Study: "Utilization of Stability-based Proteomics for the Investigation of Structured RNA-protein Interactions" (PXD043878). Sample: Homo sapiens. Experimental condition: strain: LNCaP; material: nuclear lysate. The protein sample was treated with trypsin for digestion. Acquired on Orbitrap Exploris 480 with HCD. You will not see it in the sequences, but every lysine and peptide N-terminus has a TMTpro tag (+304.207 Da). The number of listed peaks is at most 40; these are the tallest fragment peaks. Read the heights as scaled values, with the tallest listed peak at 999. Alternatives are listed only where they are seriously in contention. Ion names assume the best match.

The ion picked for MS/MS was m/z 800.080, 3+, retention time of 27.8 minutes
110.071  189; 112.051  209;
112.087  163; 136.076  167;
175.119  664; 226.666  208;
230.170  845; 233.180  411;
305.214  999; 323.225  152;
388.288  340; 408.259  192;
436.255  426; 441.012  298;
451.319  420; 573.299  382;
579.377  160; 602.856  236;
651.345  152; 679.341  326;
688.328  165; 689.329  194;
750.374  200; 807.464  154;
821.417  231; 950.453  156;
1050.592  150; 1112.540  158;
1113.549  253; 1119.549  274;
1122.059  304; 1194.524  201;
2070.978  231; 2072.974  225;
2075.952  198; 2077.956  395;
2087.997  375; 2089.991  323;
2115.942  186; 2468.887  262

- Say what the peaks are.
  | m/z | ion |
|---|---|
| 112.087 | immonium R-NH3 |
| 305.214 | intact tag |
| 408.259 | a1 |
| 436.255 | b1 |
| 451.319 | y1 |
| 579.377 | y2 |
| 602.856 | y7²⁺ |
| 651.345 | a3 |
| 679.341 | b3 |
| 750.374 | b4 |
| 807.464 | y4 |
| 821.417 | b5 |
| 950.453 | b6 |
| 1194.524 | b8 |

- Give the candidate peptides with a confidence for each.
  #1 MNEAAEEDRQLNNQK [99%]

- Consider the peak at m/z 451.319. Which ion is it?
  The peak at m/z 451.319 is the ion y1, which here means the last residue (K), charge 1+.

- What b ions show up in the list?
  b1, b3, b4, b5, b6 and b8.

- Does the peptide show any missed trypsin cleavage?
  The missed-cleavage count is 1, with no cut after R9.

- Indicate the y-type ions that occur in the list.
  y1, y2, y4 and y7.